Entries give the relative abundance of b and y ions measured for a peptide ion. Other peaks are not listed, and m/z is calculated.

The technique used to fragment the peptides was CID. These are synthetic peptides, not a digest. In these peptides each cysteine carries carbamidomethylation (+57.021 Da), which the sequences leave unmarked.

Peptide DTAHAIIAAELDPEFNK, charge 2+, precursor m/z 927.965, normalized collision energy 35
#1 261.156/0.01 <y2>
#2 288.119/0.01 <b3>
#3 397.214/0.03 <b8^2>
#4 408.224/0.07 <y3>
#5 425.178/0.08 <b4>
#6 432.732/0.01 <b9^2>
#7 496.215/0.24 <b5>
#8 496.240/0.24 <y8^2>
#9 497.254/0.05 <b10^2>
#10 531.759/0.01 <y9^2>
#11 537.267/0.01 <y4>
#12 567.277/0.01 <y10^2>
#13 609.299/0.34 <b6>
#14 611.309/0.01 <b12^2>
#15 634.320/1.00 <y5>
#16 659.836/0.01 <b13^2>
#17 680.361/0.01 <y12^2>
#18 722.383/0.33 <b7>
#19 724.357/0.01 <b14^2>
#20 749.346/0.21 <y6>
#21 784.409/0.15 <y14^2>
#22 793.420/0.29 <b8>
#23 797.891/0.01 <b15^2>
#24 819.928/0.02 <y15^2>
#25 854.912/0.01 <b16^2>
#26 862.430/0.15 <y7>
#27 864.457/0.21 <b9>
#28 991.473/0.19 <y8>
#29 993.500/0.23 <b10>
#30 1062.510/0.33 <y9>
#31 1106.584/0.21 <b11>
#32 1133.547/0.49 <y10>
#33 1221.611/0.75 <b12>
#34 1246.631/0.50 <y11>
#35 1318.664/0.01 <b13>
#36 1359.715/0.27 <y12>
#37 1430.753/0.17 <y13>
#38 1447.706/0.05 <b14>
#39 1567.812/0.01 <y14>
#40 1594.775/0.04 <b15>
#41 1638.849/0.01 <y15>
#42 1708.818/0.01 <b16>
#43 1739.896/0.01 <y16>

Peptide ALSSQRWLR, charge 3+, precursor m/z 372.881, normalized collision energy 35
#1 175.119/0.01 <y1>
#2 185.128/0.10 <b2>
#3 272.160/0.01 <b3>
#4 288.203/0.01 <y2>
#5 315.695/0.01 <y4^2>
#6 322.180/0.01 <b6^2>
#7 359.193/0.01 <b4>
#8 379.725/0.01 <y5^2>
#9 415.219/0.01 <b7^2>
#10 423.241/0.02 <y6^2>
#11 466.757/1.00 <y7^2>
#12 474.282/0.01 <y3>
#13 523.299/0.03 <y8^2>
#14 630.383/0.01 <y4>
#15 758.442/0.01 <y5>

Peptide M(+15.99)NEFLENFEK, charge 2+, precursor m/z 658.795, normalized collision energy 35
#1 262.086/0.23 <b2>
#2 276.155/0.04 <y2>
#3 390.200/0.01 <y6^2>
#4 391.128/0.37 <b3>
#5 423.224/0.12 <y3>
#6 528.256/0.04 <y8^2>
#7 537.267/0.39 <y4>
#8 538.197/0.29 <b4>
#9 585.277/0.06 <y9^2>
#10 651.281/0.15 <b5>
#11 666.309/0.44 <y5>
#12 779.393/0.63 <y6>
#13 780.323/0.24 <b6>
#14 894.366/0.08 <b7>
#15 926.462/1.00 <y7>
#16 1041.435/0.06 <b8>
#17 1055.504/0.35 <y8>
#18 1169.547/0.06 <y9>
#19 1170.477/0.13 <b9>

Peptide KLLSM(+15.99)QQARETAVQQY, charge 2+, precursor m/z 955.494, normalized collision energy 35
#1 310.140/0.04 <y2>
#2 355.270/0.02 <b3>
#3 438.198/0.09 <y3>
#4 442.302/0.02 <b4>
#5 533.270/0.01 <y9^2>
#6 536.800/0.01 <b9^2>
#7 537.267/0.05 <y4>
#8 589.338/0.02 <b5>
#9 597.299/0.01 <y10^2>
#10 601.322/0.01 <b10^2>
#11 608.304/0.04 <y5>
#12 651.845/0.02 <b11^2>
#13 661.328/0.01 <y11^2>
#14 687.364/0.07 <b12^2>
#15 709.352/0.03 <y6>
#16 717.396/0.03 <b6>
#17 734.846/0.01 <y12^2>
#18 736.898/0.24 <b13^2>
#19 778.362/0.02 <y13^2>
#20 800.927/0.49 <b14^2>
#21 834.904/0.04 <y14^2>
#22 838.394/0.02 <y7>
#23 845.455/0.07 <b7>
#24 864.957/1.00 <b15^2>
#25 891.446/0.10 <y15^2>
#26 916.492/0.07 <b8>
#27 994.495/0.13 <y8>
#28 1065.532/0.14 <y9>
#29 1072.593/0.07 <b9>
#30 1193.591/0.07 <y10>
#31 1201.636/0.09 <b10>
#32 1302.683/0.14 <b11>
#33 1321.650/0.08 <y11>
#34 1373.721/0.23 <b12>
#35 1468.685/0.04 <y12>
#36 1472.789/0.72 <b13>
#37 1555.717/0.11 <y13>
#38 1600.848/0.11 <b14>
#39 1668.801/0.03 <y14>
#40 1781.885/0.02 <y15>